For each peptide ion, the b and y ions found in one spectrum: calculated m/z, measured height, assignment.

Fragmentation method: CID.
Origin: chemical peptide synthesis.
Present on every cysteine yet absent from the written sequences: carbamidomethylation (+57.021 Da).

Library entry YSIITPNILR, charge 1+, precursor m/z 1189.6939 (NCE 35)
612.383 , 100 "y5"
939.599 , 36 "y8"
713.430 , 34 "y6"
578.318 , 33 "b5"
826.515 , 27 "y7"
902.498 , 19 "b8"
1015.582 , 18 "b9"
401.287 , 16 "y3"
1026.631 , 14 "y9"
675.371 , 10 "b6"
789.414 , 8 "b7"
515.330 , 7 "y4"
477.271 , 6 "b4"

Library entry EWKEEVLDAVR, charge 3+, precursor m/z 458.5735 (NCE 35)
287.137 , 100 "b4++"
287.171 , 100 "y5++"
345.224 , 97 "y3"
573.267 , 80 "b4"
573.336 , 80 "y5"
460.251 , 24 "y4"
274.187 , 22 "y2"
175.119 , 19 "y1"
230.629 , 14 "y4++"
529.796 , 8 "y9++"
336.706 , 7 "y6++"
801.378 , 5 "b6"
801.446 , 5 "y7"
444.224 , 3 "b3"
401.193 , 3 "b6++"
401.227 , 3 "y7++"
550.767 , 2 "b9++"
672.404 , 2 "y6"
316.129 , 1 "b2"
515.248 , 1 "b8++"
600.301 , 1 "b10++"
702.309 , 1 "b5"
173.116 , 1 "y3++"
622.835 , 1 "y10++"
914.462 , 1 "b7"
465.748 , 1 "y8++"
137.597 , 1 "y2++"
930.489 , 1 "y8"

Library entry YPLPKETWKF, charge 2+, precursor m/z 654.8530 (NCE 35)
572.313 , 100 "b9++"
935.499 , 55 "y7"
524.795 , 23 "y8++"
573.321 , 22 "y9++"
1015.525 , 22 "b8"
581.308 , 17 "y4"
374.207 , 14 "b3"
261.123 , 13 "b2"
1048.583 , 11 "y8"
468.253 , 6 "y7++"
829.445 , 5 "b7"
294.181 , 5 "y2"
710.351 , 4 "y5"
728.398 , 3 "b6"
480.261 , 3 "y3"
508.266 , 2 "b8++"
599.355 , 2 "b5"
838.446 , 2 "y6"
471.260 , 2 "b4"
419.727 , 1 "y6++"
1143.620 , 1 "b9"
1145.635 , 1 "y9"
355.679 , 1 "y5++"
415.226 , 1 "b7++"
300.181 , 1 "b5++"

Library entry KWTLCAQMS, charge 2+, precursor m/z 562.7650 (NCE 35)
510.244 , 100 "b8++"
888.440 , 30 "b7"
529.313 , 11 "b4"
689.344 , 10 "b5"
760.381 , 8 "b6"
596.217 , 7 "y5"
444.723 , 7 "b7++"
237.090 , 6 "y2"
436.186 , 5 "y4"
1019.480 , 5 "b8"
709.301 , 4 "y6"
416.229 , 4 "b3"
365.149 , 3 "y3"
810.348 , 3 "y7"
315.182 , 2 "b2"
996.428 , 1 "y8"
380.694 , 1 "b6++"
345.176 , 1 "b5++"